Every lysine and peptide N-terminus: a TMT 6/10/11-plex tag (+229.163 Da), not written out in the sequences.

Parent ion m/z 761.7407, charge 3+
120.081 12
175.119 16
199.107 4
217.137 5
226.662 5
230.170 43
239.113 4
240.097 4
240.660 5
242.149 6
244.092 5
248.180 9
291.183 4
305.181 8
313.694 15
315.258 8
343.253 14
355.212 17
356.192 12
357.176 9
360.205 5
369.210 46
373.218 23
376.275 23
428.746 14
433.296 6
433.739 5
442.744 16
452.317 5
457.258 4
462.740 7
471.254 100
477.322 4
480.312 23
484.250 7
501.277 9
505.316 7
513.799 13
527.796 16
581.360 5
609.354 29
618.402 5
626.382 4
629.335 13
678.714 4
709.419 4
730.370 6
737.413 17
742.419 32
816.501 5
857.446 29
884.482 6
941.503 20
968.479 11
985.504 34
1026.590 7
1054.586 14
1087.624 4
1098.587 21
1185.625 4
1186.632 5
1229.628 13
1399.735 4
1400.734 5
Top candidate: LHEQFGLMLQDLQQPTR [99%]
Chemical formula: C98[13C]4H164N27[15N]O29S
Precursor error: -1.8 ppm
Intensity explained: 81%
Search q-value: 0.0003
Neutral mass: 2282.200 Da
Matched peaks:
120.081	imm. F
175.119	y1
199.107	int(PT)
230.170	intact tag
240.660	b2(2+)
242.149	int(LQ)
244.092	int(QD)
305.181	b3(2+)
315.258	a1
343.253	b1
356.192	y3-17
357.176	int(LQD)
360.205	b4-18(2+)
369.210	b4(2+)
373.218	y3
433.739	b5-18(2+)
442.744	b5(2+)
452.317	a2
462.740	b6-17(2+)
471.254	b6(2+)
480.312	b2
484.250	y4-17
501.277	y4
527.796	b7(2+)
581.360	a3
609.354	b3
629.335	y5
709.419	a4
737.413	b4
742.419	y6
857.446	y7
884.482	b5
941.503	b6
968.479	y8-17
985.504	y8
1026.590	a7
1054.586	b7
1098.587	y9
1185.625	b8
1186.632	b8+i
1229.628	y10
1399.735	y12
1400.734	y12+i

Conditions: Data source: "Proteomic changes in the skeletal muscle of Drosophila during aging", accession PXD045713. Sampled organism(s): Drosophila melanogaster. Recorded for this sample: run type: fraction series; strain: w1118; material: thorax (skeletal muscle), male; mixed conditions: age 1 week and 8 weeks; fraction: 3. Peptides were generated by digestion with trypsin. Instrument: Orbitrap Fusion (fragmentation by HCD).